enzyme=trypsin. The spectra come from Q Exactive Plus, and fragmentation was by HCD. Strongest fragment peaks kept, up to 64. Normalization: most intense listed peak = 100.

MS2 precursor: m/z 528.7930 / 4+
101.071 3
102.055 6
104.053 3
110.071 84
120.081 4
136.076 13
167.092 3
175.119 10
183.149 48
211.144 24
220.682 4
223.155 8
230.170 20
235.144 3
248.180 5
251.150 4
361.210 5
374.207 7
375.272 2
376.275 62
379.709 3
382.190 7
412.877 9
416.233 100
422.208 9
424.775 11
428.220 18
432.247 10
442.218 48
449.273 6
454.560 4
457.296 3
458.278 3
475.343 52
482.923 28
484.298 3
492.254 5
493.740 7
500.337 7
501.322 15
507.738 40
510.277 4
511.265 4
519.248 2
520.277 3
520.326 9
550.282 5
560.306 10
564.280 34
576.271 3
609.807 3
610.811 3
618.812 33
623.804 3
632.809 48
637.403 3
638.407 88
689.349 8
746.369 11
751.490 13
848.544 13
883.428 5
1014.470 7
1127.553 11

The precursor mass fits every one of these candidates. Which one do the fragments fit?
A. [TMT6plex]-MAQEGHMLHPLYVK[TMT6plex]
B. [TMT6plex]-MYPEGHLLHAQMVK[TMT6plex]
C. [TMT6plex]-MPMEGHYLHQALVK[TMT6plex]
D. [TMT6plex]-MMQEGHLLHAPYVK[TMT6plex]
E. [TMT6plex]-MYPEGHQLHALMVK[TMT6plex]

[TMT6plex]-MAQEGHMLHPLYVK[TMT6plex], candidate A.

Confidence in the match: almost certain
Fragment annotation: Q immonium 101.07 | E immonium 102.06 | M immonium 104.05 | H immonium 110.07 | Y immonium 136.08 | internal-PL-CO 183.15 | internal-PL 211.14 | internal-LH-CO 223.16 | whole tag 230.17 | internal-LH 251.15 | b1 361.21 | internal-PLY 374.21 | y1 376.28 | internal-HML 382.19 | b9+++ 422.21 | y5++ 424.78 | b2 432.25 | b6++ 442.22 | b10+++ 454.56 | y2 475.34 | b11+++ 492.25 | b7++ 507.74 | internal-HPLY 511.27 | internal-HMLH 519.25 | b3 560.31 | b8++ 564.28 | b9-H2O++ 623.80 | b9++ 632.81 | y3 638.41 | b4 689.35 | b5 746.37 | y4 751.49 | y5 848.54 | b6 883.43 | b7 1014.47 | b8 1127.55